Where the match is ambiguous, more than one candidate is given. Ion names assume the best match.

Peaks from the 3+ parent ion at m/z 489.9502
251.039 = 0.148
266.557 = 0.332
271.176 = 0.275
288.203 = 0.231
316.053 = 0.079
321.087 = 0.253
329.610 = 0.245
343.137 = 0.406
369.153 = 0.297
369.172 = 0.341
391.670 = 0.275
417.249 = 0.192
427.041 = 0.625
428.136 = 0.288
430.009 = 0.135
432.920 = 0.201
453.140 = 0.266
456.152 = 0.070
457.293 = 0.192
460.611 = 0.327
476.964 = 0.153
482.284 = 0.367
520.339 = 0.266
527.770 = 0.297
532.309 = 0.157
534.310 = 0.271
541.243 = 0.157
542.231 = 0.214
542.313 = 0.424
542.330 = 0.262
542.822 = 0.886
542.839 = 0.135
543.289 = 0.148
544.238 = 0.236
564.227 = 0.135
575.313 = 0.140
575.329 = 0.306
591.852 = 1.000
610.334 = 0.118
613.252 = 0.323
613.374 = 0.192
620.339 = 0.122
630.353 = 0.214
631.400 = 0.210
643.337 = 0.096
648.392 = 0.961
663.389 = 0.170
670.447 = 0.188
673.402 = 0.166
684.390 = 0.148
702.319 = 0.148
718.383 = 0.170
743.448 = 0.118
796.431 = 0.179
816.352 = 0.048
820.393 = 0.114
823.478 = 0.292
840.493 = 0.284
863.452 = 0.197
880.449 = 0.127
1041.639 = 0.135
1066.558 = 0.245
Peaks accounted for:
591.85: y10 2+
648.39: y11 2+
542.31: y9 2+
823.48: y7-NH3
840.49: y7
271.18: y2-NH3
288.20: y2
630.35: y5
610.33: b6-H2O
743.45: y6
Interpretation: GDLVSRPINEVLR
ID confidence: 0.99
PTMs: none | Bond coverage: 7 of 12 | Protein's organism: Brucella abortus | Residues the ladder does not order: G1-D2, S5-R6, N9-V11, L12-R13

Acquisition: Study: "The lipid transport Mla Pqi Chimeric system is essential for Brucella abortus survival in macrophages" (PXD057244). Sample species: Brucella abortus. Sample details: material: cell lysate; extract: Strep-tag affinity pull-down of MpcA (MagStrep XT beads). Digested with trypsin. Instrument used: timsTOF Pro.